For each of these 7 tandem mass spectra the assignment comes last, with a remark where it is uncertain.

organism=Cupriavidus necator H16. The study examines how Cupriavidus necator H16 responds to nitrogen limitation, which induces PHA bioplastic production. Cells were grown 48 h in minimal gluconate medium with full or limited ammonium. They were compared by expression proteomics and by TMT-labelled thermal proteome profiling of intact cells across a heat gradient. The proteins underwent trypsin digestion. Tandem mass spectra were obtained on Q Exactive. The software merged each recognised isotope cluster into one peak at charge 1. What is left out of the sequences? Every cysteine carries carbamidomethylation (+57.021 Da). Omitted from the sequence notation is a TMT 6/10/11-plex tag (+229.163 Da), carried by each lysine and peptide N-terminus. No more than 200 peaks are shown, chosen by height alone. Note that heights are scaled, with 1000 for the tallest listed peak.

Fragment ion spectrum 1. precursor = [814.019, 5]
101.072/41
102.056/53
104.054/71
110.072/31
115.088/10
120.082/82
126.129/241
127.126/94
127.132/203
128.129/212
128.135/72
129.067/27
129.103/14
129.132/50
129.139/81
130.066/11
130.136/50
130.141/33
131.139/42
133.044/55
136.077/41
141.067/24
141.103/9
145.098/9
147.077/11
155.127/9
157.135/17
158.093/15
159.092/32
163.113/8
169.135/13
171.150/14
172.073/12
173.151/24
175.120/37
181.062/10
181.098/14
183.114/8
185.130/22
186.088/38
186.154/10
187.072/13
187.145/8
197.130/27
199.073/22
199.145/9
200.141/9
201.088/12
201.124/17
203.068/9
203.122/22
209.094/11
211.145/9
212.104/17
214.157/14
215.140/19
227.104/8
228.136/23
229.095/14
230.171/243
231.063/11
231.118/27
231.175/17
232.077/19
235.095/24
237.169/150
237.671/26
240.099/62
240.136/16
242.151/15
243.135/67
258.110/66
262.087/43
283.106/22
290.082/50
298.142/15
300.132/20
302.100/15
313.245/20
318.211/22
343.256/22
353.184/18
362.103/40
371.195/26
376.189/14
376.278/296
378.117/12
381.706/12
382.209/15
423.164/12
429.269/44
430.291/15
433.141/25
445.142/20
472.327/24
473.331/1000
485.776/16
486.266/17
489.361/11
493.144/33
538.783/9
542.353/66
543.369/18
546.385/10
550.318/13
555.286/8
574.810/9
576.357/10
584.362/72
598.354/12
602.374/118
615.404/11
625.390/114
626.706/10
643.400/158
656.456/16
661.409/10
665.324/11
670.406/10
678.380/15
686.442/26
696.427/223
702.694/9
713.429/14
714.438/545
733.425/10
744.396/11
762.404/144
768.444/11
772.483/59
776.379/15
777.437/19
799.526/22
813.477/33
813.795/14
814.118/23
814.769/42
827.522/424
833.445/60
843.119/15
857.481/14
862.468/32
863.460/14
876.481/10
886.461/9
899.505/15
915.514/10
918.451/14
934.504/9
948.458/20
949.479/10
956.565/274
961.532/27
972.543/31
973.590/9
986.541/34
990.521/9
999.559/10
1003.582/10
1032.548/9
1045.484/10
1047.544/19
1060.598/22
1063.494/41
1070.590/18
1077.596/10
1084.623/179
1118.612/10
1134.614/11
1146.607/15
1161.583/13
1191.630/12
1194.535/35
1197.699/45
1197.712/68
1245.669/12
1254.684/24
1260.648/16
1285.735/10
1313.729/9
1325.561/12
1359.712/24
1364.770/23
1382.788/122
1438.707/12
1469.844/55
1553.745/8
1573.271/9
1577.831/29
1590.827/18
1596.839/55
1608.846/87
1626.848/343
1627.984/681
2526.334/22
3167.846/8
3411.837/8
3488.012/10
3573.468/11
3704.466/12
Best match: AGALTAIEQLNANGGAGGNKFEVVMMDDACEPK
ID confidence: 99%
Share of listed intensity explained: 69%
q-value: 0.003
Stretches of unproven order: A1-A3, N11-A12, N13-M25
Assignments: 376.28 y1, 473.33 y2, 237.17 y2^2, 602.37 y3, 762.40 y4, 381.71 y4^2, 833.45 y5, 1063.49 y7, 1194.54 y8, 429.27 b3, 542.35 b4, 643.40 b5, 714.44 b6, 827.52 b7, 956.57 b8, 1084.62 b9, 1197.70 b10, 1382.79 b12, 584.36 y3-H2O, 744.40 y4-H2O, 1045.48 y7-H2O, 625.39 b5-H2O, 696.43 b6-H2O, 1364.77 b12-H2O, 2526.33 b22-NH3, 615.40 a5, 686.44 a6, 799.53 a7, 129.07 int GA, 157.14 int AL-CO, 158.09 int NA-CO, 171.15 int VV-CO, 172.07 int NG, 185.13 int AL, 186.09 int NA, 187.07 int DA, 187.15 int LT-CO, 197.13 int LT-H2O, 199.15 int VV, 200.14 int LN-CO, 203.07 int DD-CO, 203.12 int VM-CO, 209.09 int EP-H2O, 214.16 int QL-CO, 215.14 int LT, 227.10 int EP, 228.14 int LN, 229.10 int NGG, 231.06 int DD, 231.12 int VM, 232.08 int AC, 240.10 int EQ-H2O, 242.15 int QL, 243.14 int IE, 258.11 int EQ, 262.09 int CE-CO, 290.08 int CE, 300.13 int NAN, 302.10 int DDA, 353.18 int IEQ-H2O, 362.10 int MDD, 371.20 int IEQ, 376.19 int FEV, 378.12 int MMD, 433.14 int MDDA, 493.14 int MMDD, 101.07 Q immonium, 102.06 E immonium, 104.05 M immonium, 120.08 F immonium, 133.04 C(cam) immonium, 230.17 whole tag, 126.13 tag reporter, 127.13 tag reporter, 127.13 tag reporter, 128.13 tag reporter, 128.14 tag reporter, 129.13 tag reporter, 129.14 tag reporter, 130.14 tag reporter, 130.14 tag reporter, 131.14 tag reporter, 231.18 whole tag 13C, 237.67 y2^2 13C

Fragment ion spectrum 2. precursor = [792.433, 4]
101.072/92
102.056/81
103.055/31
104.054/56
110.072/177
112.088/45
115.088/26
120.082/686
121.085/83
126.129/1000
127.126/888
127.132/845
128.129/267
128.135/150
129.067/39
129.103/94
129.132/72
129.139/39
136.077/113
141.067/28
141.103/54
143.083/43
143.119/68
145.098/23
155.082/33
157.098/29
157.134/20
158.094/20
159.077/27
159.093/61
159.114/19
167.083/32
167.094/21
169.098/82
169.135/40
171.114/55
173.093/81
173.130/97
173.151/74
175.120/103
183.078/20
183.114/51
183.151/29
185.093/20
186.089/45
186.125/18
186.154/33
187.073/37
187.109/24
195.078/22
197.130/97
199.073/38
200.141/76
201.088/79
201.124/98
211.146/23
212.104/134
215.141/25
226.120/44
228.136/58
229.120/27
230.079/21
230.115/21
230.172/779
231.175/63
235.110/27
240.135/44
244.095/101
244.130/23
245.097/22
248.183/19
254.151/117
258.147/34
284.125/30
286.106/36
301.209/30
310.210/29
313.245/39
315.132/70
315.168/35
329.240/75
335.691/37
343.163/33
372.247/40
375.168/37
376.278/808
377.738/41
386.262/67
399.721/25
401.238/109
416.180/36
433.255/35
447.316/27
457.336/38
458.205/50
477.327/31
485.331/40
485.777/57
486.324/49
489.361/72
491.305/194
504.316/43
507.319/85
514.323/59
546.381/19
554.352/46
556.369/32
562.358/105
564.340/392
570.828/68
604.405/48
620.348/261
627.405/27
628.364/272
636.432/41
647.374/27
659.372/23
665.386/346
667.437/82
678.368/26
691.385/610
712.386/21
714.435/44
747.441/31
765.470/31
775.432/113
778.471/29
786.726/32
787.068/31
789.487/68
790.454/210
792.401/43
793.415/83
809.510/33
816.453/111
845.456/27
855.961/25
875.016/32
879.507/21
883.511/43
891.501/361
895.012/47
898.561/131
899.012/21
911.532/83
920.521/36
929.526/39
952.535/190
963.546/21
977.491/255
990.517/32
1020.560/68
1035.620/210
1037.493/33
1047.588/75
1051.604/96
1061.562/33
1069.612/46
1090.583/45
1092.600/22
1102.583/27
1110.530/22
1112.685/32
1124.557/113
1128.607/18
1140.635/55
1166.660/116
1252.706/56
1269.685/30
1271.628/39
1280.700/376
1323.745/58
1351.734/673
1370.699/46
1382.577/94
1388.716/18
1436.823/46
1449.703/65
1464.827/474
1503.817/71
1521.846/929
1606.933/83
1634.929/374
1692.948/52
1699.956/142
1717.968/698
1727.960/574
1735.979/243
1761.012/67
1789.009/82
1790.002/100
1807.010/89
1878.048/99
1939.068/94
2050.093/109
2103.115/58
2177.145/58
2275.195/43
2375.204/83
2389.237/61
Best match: none found

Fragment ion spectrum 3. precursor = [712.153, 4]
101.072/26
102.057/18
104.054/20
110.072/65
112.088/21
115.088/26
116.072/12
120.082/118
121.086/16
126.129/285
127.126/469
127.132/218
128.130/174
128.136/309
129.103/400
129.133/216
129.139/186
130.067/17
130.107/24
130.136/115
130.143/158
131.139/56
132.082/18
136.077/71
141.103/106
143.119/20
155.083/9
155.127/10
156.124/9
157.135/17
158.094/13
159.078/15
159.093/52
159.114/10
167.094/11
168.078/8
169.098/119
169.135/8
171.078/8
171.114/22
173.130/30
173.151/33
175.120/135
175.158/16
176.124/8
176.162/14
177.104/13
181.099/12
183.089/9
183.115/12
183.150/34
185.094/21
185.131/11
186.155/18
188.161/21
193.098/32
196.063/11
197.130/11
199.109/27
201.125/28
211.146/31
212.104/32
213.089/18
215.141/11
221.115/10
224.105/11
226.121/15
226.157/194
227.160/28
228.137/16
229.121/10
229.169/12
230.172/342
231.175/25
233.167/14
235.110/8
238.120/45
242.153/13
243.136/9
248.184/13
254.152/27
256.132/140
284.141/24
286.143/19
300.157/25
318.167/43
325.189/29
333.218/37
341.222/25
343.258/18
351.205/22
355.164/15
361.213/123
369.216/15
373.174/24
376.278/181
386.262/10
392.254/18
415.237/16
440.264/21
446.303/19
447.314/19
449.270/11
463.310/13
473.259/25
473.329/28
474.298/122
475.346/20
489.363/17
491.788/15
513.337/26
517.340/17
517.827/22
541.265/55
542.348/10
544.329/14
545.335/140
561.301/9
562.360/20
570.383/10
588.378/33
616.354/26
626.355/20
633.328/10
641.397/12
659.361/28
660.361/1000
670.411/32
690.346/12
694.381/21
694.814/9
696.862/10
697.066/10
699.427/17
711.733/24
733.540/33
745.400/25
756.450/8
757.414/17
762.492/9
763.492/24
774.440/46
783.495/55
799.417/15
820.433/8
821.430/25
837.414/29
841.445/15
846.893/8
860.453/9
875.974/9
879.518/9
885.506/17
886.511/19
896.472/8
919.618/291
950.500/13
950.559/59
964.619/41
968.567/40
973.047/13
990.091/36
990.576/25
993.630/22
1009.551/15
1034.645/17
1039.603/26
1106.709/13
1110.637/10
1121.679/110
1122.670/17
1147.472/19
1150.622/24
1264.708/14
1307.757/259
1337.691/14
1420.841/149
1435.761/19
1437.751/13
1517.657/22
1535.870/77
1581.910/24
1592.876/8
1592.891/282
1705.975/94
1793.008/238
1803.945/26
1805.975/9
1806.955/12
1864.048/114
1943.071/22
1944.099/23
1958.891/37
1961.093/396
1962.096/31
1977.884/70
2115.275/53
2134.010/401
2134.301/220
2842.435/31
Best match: no reliable match

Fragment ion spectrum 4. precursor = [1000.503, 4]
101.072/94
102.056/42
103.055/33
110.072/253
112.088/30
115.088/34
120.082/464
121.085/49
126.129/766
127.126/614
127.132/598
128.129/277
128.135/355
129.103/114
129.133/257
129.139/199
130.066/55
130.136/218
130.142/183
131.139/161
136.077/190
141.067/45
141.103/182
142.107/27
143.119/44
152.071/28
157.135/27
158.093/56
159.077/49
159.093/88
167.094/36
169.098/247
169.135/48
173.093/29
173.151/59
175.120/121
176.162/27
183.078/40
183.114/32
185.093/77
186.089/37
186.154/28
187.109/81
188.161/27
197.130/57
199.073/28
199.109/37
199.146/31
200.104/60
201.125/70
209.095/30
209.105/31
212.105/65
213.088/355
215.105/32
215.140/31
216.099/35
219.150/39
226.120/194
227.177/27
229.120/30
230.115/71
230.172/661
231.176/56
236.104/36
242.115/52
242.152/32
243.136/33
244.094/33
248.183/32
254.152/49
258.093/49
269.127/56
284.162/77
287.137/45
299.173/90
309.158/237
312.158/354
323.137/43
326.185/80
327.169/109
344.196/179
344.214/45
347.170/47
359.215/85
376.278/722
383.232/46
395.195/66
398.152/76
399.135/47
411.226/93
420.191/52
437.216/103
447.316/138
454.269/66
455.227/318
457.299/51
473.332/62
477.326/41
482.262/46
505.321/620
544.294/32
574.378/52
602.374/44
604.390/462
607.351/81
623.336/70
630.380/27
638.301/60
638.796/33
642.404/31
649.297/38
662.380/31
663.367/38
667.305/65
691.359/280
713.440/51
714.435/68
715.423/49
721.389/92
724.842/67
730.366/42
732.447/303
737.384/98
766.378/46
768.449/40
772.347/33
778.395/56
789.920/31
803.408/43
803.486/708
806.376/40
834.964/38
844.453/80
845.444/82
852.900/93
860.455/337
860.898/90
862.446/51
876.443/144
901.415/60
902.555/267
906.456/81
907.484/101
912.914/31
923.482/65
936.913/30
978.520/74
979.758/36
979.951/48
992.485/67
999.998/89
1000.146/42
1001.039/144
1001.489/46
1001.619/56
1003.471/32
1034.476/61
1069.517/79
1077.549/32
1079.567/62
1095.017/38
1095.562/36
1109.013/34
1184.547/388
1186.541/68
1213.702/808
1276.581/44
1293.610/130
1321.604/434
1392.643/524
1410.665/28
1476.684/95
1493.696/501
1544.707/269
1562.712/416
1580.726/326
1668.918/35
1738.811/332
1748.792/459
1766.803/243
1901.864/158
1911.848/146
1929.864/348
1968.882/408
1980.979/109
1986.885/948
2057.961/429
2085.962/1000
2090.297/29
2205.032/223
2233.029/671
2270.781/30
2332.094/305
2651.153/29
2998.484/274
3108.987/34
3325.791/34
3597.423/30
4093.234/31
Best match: EQGFSQYDHATSWYGVFVPAGTQPDVVAQVEK
ID confidence: 99%
Share of listed intensity explained: 78%
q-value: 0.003
Stretches of unproven order: Q2-G3, P19-Q23, P24-V26
Assignments: 376.28 y1, 505.32 y2, 604.39 y3, 732.45 y4, 803.49 y5, 902.56 y6, 1213.70 y9, 607.35 y9^2, 359.22 b1, 544.29 b3, 691.36 b4, 778.40 b5, 906.46 b6, 1069.52 b7, 1184.55 b8, 1321.60 b9, 1392.64 b10, 1493.70 b11, 1580.73 b12, 1766.80 b13, 1929.86 b14, 1986.89 b15, 2085.96 b16, 2233.03 b17, 2332.09 b18, 714.44 y4-H2O, 715.42 y4-NH3, 662.38 y10-H2O^2, 1562.71 b12-H2O, 1748.79 b13-H2O, 1911.85 b14-H2O, 1968.88 b15-H2O, 1034.48 b16-H2O^2, 663.37 a4, 1293.61 a9, 1738.81 a13, 1901.86 a14, 2057.96 a16, 2205.03 a17, 141.07 int GT-H2O, 141.10 int PA-CO, 158.09 int QG-CO, 159.08 int GT, 169.10 int PA, 169.14 int VP-CO, 173.09 int AT, 185.09 int PD-CO, 186.09 int QG, 187.11 int DV-CO, 197.13 int VP, 199.15 int VV, 200.10 int AQ, 201.13 int VE-CO, 209.11 int HA, 212.11 int TQ-H2O, 213.09 int PD, 215.11 int DV, 216.10 int SQ, 226.12 int QP, 229.12 int VE, 230.12 int TQ, 269.13 int GTQ-H2O, 287.14 int GTQ, 299.17 int VAQ, 309.16 int TQP-H2O, 312.16 int PDV, 327.17 int TQP, 344.20 int FVP, 411.23 int PDVV, 420.19 int QGFS, 455.23 int PAGTQ, 482.26 int PDVVA, 101.07 Q immonium, 102.06 E immonium, 110.07 H immonium, 120.08 F immonium, 136.08 Y immonium, 159.09 W immonium, 230.17 whole tag, 126.13 tag reporter, 127.13 tag reporter, 127.13 tag reporter, 128.13 tag reporter, 128.14 tag reporter, 129.13 tag reporter, 129.14 tag reporter, 130.14 tag reporter, 130.14 tag reporter, 131.14 tag reporter, 121.09 F immonium 13C, 142.11 int PA-CO 13C, 231.18 whole tag 13C

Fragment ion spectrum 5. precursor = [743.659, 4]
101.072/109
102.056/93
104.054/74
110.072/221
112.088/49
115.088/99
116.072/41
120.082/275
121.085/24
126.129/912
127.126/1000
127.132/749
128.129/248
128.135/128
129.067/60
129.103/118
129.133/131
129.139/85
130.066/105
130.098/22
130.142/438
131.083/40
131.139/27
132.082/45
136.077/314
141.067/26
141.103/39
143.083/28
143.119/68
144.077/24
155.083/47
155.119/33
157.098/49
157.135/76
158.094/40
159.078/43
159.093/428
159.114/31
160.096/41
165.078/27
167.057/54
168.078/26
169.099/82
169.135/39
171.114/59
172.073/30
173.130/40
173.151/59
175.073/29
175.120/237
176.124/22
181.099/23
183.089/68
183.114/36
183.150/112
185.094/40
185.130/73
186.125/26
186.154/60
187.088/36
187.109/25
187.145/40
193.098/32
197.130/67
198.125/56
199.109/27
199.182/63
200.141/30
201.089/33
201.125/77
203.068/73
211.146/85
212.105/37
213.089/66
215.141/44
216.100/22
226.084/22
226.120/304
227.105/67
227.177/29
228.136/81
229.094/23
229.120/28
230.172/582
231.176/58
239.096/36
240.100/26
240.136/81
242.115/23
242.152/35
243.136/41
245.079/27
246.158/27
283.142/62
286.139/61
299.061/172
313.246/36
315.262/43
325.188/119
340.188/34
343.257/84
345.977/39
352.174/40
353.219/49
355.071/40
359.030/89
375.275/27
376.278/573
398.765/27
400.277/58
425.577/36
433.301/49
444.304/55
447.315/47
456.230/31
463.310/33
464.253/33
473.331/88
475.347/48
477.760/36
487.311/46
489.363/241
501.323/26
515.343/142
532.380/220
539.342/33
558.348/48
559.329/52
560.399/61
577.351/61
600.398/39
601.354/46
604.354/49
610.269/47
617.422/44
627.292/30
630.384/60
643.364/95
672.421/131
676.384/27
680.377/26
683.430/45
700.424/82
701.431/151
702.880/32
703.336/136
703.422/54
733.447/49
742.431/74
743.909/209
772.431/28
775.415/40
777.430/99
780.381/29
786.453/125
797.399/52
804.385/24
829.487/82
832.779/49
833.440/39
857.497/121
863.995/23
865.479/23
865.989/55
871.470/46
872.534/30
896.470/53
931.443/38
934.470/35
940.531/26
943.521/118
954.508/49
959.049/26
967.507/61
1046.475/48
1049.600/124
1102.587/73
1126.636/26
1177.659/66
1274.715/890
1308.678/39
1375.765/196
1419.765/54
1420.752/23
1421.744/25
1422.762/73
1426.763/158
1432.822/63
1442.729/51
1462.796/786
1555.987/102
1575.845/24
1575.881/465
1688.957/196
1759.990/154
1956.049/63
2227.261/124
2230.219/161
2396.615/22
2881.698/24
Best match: LTAWQNWIFQRPNAVGENGALK
ID confidence: 90%
Share of listed intensity explained: 37%
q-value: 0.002
Stretches of unproven order: W7-I8, F9-P12, N13-A14, V15-N18
Assignments: 376.28 y1, 489.36 y2, 560.40 y3, 617.42 y4, 601.35 y10^2, 865.48 y14^2, 343.26 b1, 444.30 b2, 515.34 b3, 701.43 b4, 829.49 b5, 943.52 b6, 1956.05 b14, 600.40 y4-NH3, 315.26 a1, 101.07 Q immonium, 102.06 E immonium, 112.09 R-NH3 immonium, 120.08 F immonium, 159.09 W immonium, 230.17 whole tag, 126.13 tag reporter, 127.13 tag reporter, 127.13 tag reporter, 128.13 tag reporter, 128.14 tag reporter, 129.13 tag reporter, 129.14 tag reporter, 130.14 tag reporter, 131.14 tag reporter, 121.09 F immonium 13C, 160.10 W immonium 13C, 231.18 whole tag 13C

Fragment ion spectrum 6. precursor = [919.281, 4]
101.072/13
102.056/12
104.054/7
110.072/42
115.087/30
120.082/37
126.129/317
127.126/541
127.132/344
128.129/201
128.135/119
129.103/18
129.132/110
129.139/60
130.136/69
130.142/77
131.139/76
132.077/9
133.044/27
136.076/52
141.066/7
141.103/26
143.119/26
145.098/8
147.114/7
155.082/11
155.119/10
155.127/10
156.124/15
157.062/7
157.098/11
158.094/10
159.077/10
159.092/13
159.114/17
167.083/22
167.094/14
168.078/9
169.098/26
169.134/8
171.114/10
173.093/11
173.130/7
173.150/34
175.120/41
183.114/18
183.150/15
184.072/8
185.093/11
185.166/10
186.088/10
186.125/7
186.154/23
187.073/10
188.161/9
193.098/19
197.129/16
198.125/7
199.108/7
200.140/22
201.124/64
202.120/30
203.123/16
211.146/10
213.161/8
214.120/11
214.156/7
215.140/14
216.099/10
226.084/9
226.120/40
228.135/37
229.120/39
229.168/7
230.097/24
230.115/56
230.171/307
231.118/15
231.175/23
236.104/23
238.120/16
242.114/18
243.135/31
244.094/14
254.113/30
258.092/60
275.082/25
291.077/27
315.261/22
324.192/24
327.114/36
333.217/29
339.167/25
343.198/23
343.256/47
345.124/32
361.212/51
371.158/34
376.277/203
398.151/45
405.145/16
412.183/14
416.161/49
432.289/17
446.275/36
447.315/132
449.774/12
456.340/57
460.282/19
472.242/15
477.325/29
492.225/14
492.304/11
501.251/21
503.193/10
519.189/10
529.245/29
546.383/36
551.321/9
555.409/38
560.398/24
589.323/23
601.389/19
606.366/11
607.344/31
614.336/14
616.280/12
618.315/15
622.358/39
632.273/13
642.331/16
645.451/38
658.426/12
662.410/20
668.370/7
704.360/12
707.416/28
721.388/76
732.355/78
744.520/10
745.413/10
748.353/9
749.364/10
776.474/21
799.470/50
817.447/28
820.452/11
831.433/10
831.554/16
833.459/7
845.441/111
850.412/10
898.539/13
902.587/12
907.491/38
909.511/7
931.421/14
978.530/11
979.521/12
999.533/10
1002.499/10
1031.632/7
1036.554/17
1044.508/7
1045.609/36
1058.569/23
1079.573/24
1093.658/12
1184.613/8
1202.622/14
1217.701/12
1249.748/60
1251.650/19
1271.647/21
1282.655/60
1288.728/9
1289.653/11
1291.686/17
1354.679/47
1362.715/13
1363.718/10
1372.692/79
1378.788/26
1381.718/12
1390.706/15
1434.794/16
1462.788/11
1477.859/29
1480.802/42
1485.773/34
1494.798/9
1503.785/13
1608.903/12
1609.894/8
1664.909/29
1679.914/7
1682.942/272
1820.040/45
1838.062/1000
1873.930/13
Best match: no reliable match

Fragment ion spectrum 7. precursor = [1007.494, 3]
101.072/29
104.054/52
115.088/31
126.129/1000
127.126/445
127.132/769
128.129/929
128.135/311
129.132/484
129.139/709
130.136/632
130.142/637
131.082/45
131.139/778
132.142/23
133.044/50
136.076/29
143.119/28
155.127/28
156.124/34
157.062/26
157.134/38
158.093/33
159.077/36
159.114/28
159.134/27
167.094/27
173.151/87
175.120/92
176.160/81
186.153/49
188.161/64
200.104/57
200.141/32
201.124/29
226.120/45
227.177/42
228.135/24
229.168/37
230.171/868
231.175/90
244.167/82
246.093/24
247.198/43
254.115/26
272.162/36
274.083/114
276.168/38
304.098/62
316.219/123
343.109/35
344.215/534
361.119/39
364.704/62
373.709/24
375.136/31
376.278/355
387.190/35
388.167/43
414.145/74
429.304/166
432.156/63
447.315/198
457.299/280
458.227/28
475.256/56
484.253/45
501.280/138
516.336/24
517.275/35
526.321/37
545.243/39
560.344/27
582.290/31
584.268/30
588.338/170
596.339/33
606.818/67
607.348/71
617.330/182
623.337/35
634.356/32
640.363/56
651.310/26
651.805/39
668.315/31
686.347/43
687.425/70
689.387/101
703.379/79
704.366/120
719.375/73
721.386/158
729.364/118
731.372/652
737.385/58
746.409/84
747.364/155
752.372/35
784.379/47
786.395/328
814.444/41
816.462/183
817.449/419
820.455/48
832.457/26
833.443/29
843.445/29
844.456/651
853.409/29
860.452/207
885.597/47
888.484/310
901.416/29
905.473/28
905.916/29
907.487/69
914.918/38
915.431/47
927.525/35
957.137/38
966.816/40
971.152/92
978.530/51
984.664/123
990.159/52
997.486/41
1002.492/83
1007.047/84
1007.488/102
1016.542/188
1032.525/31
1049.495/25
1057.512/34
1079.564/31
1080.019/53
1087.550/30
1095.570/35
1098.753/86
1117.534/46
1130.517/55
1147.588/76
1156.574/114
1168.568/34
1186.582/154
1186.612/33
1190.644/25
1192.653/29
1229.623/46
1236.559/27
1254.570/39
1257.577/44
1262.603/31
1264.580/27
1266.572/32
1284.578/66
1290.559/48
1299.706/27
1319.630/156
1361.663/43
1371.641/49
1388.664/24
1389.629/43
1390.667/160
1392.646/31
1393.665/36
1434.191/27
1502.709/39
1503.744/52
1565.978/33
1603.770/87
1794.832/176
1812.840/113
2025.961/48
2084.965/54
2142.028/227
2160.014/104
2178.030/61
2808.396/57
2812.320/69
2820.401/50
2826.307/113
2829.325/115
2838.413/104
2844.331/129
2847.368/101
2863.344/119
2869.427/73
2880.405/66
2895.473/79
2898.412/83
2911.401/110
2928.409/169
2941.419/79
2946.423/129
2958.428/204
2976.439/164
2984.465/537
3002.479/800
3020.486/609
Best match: no peptide assigned